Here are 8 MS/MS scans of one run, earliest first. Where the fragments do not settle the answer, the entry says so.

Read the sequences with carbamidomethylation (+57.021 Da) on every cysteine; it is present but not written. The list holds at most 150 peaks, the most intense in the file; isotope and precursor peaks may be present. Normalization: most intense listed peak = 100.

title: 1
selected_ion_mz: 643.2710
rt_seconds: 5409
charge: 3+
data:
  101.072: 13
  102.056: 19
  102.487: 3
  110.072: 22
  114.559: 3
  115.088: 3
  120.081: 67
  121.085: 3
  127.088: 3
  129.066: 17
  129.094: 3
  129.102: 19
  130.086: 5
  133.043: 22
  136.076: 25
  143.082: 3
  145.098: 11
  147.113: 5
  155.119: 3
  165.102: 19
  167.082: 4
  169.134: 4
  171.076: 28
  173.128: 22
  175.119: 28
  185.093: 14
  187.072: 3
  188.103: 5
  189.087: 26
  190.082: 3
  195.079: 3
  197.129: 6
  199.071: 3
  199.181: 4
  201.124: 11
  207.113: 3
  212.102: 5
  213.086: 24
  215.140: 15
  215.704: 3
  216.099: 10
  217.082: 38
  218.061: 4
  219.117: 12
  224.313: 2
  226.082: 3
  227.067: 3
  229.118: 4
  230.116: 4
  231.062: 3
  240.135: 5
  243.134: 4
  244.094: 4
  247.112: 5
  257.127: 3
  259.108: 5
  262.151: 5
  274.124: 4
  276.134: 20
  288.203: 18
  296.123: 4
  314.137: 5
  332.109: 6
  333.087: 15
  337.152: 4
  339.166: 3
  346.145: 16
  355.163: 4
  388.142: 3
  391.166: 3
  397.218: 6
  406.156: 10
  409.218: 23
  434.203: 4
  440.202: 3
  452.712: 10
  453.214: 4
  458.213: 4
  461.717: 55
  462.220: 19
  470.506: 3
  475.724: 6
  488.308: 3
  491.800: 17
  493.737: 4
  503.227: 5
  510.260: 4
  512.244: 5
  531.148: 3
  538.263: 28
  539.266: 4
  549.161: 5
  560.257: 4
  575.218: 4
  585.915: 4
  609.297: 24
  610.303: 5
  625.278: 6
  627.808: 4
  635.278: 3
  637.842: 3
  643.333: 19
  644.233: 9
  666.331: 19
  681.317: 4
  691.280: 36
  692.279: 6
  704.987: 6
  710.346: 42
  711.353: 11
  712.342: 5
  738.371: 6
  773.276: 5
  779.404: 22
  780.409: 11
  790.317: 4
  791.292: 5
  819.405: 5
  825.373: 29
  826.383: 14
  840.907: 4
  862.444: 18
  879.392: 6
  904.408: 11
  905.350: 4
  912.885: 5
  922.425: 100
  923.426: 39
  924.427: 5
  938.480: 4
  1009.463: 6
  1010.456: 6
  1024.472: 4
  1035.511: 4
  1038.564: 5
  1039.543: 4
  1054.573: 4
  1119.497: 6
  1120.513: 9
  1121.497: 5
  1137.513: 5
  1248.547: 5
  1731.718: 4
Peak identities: 175.12 = y1 +R | 262.15 = y2 +S | 409.22 = y3 +F | 538.26 = y4 +E | 609.30 = y5 +A | 710.35 = y6 +T | 825.37 = y7 +D | 922.43 = y8 +P | 461.72 = y8++ | 512.24 = y9++ +T | 1137.51 = y10 +N | 217.08 = b2 +TD | 332.11 = b3 +D | 549.16 = b5 +GC | 791.29 = b7 +LE | 904.41 = y8-H2O | 452.71 = y8-H2O++ | 1119.50 = y10-H2O | 560.26 = y10-H2O++ | 1248.55 = y11-H2O | 681.32 = y12-H2O++ | 199.07 = b2-H2O | 531.15 = b5-H2O | 773.28 = b7-H2O | 189.09 = a2 | 185.09 = internal PD-CO | 188.10 = internal NT-CO | 213.09 = internal PD | 215.14 = internal LE-CO | 216.10 = internal NT | 218.06 = internal GC | 226.08 = internal EN-H2O | 231.06 = internal DD | 243.13 = internal LE | 244.09 = internal EN | 274.12 = internal CL | 296.12 = internal TPD-H2O | 314.14 = internal TPD | 333.09 = internal DGC | 102.06 = immonium E | 120.08 = immonium F | 133.04 = immonium C(cam) | 121.09 = immonium F iso1 | 453.21 = y8-H2O++ iso1 | 462.22 = y8++ iso1 | 539.27 = y4 iso1 | 610.30 = y5 iso1 | 711.35 = y6 iso1 | 826.38 = y7 iso1 | 923.43 = y8 iso1 | 924.43 = y8 iso2
Best candidate: TDDGCLENTPDTAEFSR 0.99
Share of listed intensity explained: 53%; Precursor neutral mass: 1926.791 Da

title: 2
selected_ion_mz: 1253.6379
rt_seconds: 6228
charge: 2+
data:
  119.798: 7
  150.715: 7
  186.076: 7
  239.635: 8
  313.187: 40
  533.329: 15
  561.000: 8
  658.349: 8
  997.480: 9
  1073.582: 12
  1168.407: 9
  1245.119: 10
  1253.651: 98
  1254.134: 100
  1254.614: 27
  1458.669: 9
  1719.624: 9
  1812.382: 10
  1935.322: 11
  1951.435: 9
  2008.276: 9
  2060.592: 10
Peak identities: 533.33 = y5 | 1073.58 = y10 | 997.48 = y18++ | 313.19 = b3 +AIQ | 658.35 = b6-H2O | 1245.12 = prec-NH3++
Best candidate: AIQLSYNPDESSKPNTIDTATLK 0.60
Precursor neutral mass: 2505.261 Da

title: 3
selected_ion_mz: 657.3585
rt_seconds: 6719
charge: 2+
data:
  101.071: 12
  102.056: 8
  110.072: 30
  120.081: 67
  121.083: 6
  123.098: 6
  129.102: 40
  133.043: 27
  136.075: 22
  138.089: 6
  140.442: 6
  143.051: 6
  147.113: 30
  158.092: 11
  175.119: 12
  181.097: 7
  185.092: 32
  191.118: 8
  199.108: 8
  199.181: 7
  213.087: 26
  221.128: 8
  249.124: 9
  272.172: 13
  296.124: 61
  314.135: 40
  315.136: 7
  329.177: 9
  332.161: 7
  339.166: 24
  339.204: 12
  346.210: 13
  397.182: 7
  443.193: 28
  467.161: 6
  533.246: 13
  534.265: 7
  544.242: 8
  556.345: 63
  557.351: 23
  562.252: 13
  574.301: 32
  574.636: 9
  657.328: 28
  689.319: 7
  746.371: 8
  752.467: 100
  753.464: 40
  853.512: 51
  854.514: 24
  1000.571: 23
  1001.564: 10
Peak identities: 147.11 = y1 +K | 346.21 = y3 +QA | 556.35 = y5 +PI | 752.47 = y7 +PV | 853.51 = y8 +T | 1000.57 = y9 +F | 213.09 = b2 +DP | 314.14 = b3 +T | 562.25 = b5 +FT | 129.10 = y1-H2O | 296.12 = b3-H2O | 443.19 = b4-H2O | 544.24 = b5-H2O | 185.09 = a2 | 181.10 = internal PT-H2O | 199.11 = internal PT | 221.13 = internal TF-CO | 249.12 = internal TF | 339.20 = internal PIQ | 101.07 = immonium Q | 120.08 = immonium F | 121.08 = immonium F iso1 | 315.14 = b3 iso1 | 557.35 = y5 iso1 | 753.46 = y7 iso1 | 854.51 = y8 iso1
Best candidate: DPTFTPVPIQAK 0.99
Share of listed intensity explained: 70%; Precursor neutral mass: 1312.702 Da

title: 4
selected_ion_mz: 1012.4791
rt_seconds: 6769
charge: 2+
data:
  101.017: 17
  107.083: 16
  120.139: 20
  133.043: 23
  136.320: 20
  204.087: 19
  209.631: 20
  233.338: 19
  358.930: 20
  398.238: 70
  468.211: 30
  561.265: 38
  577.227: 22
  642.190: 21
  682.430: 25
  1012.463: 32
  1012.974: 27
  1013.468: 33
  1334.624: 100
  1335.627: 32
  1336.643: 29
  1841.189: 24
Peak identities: 561.27 = y5 | 1334.62 = y12 | 577.23 = b5 | 133.04 = immonium C(cam) | 1335.63 = y12 iso1
Best candidate: TDCLSLPSFENAKPMGEK 0.60
Precursor neutral mass: 2022.944 Da

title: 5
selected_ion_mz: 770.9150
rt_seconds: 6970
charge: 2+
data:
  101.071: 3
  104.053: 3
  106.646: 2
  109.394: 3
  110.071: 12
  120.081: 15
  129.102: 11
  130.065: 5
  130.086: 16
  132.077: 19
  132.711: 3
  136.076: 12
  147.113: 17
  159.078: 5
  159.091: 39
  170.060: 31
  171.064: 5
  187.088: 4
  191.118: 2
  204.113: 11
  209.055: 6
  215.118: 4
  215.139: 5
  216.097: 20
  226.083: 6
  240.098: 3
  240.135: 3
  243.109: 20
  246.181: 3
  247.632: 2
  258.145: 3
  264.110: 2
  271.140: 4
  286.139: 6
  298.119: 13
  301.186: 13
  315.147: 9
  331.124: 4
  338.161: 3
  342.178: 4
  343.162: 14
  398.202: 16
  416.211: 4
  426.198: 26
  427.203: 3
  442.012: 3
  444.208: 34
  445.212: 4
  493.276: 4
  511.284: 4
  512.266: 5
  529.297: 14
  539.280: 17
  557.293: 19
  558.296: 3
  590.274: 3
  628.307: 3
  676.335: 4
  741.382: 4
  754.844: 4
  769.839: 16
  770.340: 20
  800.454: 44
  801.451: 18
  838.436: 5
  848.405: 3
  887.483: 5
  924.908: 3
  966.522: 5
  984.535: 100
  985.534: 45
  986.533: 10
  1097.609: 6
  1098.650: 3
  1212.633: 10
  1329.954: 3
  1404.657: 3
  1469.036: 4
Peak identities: 147.11 = y1 +K | 800.45 = y8 | 887.48 = y9 +S | 984.54 = y10 +P | 1097.61 = y11 +L | 1212.63 = y12 +D | 159.08 = b2 +TG | 216.10 = b3 +G | 444.21 = b5 +LD | 557.29 = b6 +L | 741.38 = b8 +PS | 838.44 = b9 +P | 129.10 = y1-H2O | 130.09 = y1-NH3 | 966.52 = y10-H2O | 426.20 = b5-H2O | 539.28 = b6-H2O | 416.21 = a5 | 529.30 = a6 | 286.14 = internal GLD | 343.16 = internal GGLD | 427.20 = b5-H2O iso1 | 445.21 = b5 iso1 | 558.30 = b6 iso1 | 801.45 = y8 iso1 | 985.53 = y10 iso1 | 986.53 = y10 iso2
Best candidate: TGGLDLPSPPTGTSLK 0.99
Share of listed intensity explained: 55%; Precursor neutral mass: 1539.815 Da

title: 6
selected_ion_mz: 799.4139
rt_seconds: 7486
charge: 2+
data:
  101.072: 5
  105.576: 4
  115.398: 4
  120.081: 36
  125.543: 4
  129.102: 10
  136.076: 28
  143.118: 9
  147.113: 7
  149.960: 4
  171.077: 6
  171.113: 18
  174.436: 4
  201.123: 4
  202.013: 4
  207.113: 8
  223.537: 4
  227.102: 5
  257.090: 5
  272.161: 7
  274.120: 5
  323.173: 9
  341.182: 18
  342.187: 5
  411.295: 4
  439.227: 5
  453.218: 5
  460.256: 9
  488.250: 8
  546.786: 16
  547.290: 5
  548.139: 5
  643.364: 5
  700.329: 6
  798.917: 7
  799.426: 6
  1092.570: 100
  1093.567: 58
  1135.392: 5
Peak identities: 439.23 = y3 +TYR | 1092.57 = y9 | 546.79 = y9++ | 171.11 = b2 +GL | 272.16 = b3 +T | 341.18 = b4-H2O | 488.25 = b5-H2O | 143.12 = a2 | 201.12 = internal TV | 227.10 = internal PE | 120.08 = immonium F | 136.08 = immonium Y | 342.19 = b4-H2O iso1 | 547.29 = y9++ iso1 | 1093.57 = y9 iso1
Best candidate: GLTSFPENTVITYR 0.90
Share of listed intensity explained: 70%; Precursor neutral mass: 1596.813 Da

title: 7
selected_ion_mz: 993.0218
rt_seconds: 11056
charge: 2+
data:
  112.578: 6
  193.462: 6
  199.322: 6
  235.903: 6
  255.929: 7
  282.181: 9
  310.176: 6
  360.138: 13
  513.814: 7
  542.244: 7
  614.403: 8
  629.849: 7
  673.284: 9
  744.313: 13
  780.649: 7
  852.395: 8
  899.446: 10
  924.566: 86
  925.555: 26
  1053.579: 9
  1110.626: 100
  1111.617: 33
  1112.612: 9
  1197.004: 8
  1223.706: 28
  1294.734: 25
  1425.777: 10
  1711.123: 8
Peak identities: 614.40 = y6 | 924.57 = y10 | 1110.63 = y12 +GE | 1223.71 = y13 +L | 1294.73 = y14 +A | 1425.78 = y15 +M | 542.24 = b5-H2O | 673.28 = b6-H2O | 744.31 = b7-H2O | 360.14 = internal TEE
Best candidate: SLTEEMALGEPAAAAAALLR 0.90
Share of listed intensity explained: 63%; Precursor neutral mass: 1984.029 Da

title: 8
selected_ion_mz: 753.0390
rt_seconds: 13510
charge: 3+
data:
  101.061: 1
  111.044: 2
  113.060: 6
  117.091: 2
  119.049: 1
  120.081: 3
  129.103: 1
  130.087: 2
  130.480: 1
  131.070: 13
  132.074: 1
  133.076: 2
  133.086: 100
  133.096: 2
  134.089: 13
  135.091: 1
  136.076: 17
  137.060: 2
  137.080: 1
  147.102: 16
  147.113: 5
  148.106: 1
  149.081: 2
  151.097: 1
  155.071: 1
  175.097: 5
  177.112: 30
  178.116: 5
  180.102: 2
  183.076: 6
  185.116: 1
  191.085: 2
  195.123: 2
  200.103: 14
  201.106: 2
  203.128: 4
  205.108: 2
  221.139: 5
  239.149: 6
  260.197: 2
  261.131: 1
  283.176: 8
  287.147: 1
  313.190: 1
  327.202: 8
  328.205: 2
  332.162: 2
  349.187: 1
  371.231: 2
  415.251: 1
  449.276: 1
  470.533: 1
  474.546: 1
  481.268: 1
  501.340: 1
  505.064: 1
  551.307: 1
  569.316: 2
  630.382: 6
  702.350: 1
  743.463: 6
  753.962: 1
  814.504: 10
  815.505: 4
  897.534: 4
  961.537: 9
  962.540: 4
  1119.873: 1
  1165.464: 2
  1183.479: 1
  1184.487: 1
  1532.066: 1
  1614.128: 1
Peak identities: 147.11 = y1 +K | 260.20 = y2 +I | 501.34 = y4 +QI | 630.38 = y5 +E | 743.46 = y6 +I | 814.50 = y7 +A | 961.54 = y8 +M(+15.99) | 481.27 = y8++ | 200.10 = b2 +AQ | 313.19 = b3 +L | 1183.48 = b10 | 129.10 = y1-H2O | 130.09 = y1-NH3 | 897.53 = y8-CH4SO | 449.28 = y8-CH4SO++ | 183.08 = b2-NH3 | 1165.46 = b10-H2O | 332.16 = internal IM(+15.99)A | 120.08 = immonium F | 136.08 = immonium Y | 137.08 = immonium Y iso1 | 201.11 = b2 iso1 | 815.51 = y7 iso1 | 962.54 = y8 iso1 | 1184.49 = b10 iso1
Best candidate: AQLSNDFDEYIM(+15.99)AIEQIIK 0.99
Share of listed intensity explained: 28%; Precursor neutral mass: 2256.095 Da

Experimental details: Taxon: Macaca mulatta. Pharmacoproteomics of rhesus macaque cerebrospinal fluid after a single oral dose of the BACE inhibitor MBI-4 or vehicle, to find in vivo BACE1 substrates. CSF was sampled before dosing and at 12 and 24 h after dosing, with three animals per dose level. Sample details: material: cerebrospinal fluid. Protease: trypsin. The fragmentation method was HCD, and the measurements were made on Q Exactive.